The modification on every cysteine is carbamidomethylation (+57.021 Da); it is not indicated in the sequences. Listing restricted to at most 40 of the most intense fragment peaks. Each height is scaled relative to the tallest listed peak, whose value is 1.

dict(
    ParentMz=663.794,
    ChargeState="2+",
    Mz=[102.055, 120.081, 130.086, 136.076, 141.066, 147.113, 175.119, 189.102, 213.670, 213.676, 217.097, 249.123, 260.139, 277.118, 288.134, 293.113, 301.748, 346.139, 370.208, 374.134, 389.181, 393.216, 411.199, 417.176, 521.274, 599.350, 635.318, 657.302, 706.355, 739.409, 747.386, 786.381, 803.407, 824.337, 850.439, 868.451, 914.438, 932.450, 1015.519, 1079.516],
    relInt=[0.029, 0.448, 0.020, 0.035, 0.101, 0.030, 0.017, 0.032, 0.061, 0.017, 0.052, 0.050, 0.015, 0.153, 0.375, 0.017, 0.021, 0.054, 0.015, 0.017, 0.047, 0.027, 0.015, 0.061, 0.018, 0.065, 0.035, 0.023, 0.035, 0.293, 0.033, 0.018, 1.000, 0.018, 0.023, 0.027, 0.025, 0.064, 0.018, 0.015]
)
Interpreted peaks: 147.113 y1 | 706.355 y6 | 803.407 y7 | 932.450 y8 | 1079.516 y9 | 130.086 y1-NH3 | 786.381 y7-NH3 | 914.438 y8-H2O | 249.123 FE-CO internal | 277.118 FE internal | 657.302 PNSQMV internal | 102.055 imm(E) | 120.081 imm(F)
Match: SCFEPNSQMVK 99%
Modifications: only the fixed ones
Elemental formula: C55H87N15O19S2
Monoisotopic mass: 1325.5744 Da
Backbone bonds with an ion: 5 of 10
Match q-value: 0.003
Protein: Tubulin alpha-8 chain (TUBA8, Q9NY65)
Protein's organism: Homo sapiens
Precursor neutral mass: 1325.573 Da
Order taken from the database: S1-C2, N6-V10

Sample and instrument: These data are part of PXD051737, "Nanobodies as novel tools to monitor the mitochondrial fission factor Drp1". The sample derives from Homo sapiens. Conditions of this sample: strain: U2OS; material: cell lysate pull-down (bound fraction); extract: nanotrap immunoprecipitation. The protein sample was treated with trypsin for digestion. Tandem mass spectra were obtained on Q Exactive HF. The peak lists were processed by MaxQuant, which moves fragments of known charge to their 1+ m/z.